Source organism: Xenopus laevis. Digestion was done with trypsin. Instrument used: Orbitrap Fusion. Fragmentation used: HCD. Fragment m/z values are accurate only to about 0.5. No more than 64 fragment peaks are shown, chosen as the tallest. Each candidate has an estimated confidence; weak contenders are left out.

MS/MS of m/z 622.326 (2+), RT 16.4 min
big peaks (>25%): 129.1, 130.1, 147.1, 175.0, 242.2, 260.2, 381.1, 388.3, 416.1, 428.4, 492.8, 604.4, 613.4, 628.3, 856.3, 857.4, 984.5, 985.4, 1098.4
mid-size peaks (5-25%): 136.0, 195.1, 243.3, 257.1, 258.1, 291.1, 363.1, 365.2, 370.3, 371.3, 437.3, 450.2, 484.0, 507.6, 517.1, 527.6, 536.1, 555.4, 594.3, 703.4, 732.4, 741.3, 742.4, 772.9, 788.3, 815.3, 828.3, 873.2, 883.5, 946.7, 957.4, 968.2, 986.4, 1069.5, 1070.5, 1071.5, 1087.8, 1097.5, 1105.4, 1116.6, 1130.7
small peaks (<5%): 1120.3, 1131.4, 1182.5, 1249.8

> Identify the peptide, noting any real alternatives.
  MQRPDIDQLK (0.99)

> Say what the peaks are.
129.1 y1-H2O | 147.1 y1 | 242.2 y2-H2O | 260.2 y2 | 370.3 y3-H2O | 371.3 b6^2 or y3-NH3 | 388.3 y3 | 416.1 b3 | 492.8 y8^2 or b8^2 | 613.4 parent-H2O^2 | 628.3 b5 | 741.3 b6 | 828.3 y7 | 856.3 b7 | 857.4 b7 isotope | 984.5 y8 | 985.4 y8 isotope | 1069.5 a9 | 1097.5 b9

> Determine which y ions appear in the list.
y1, y2, y3, y7 and y8.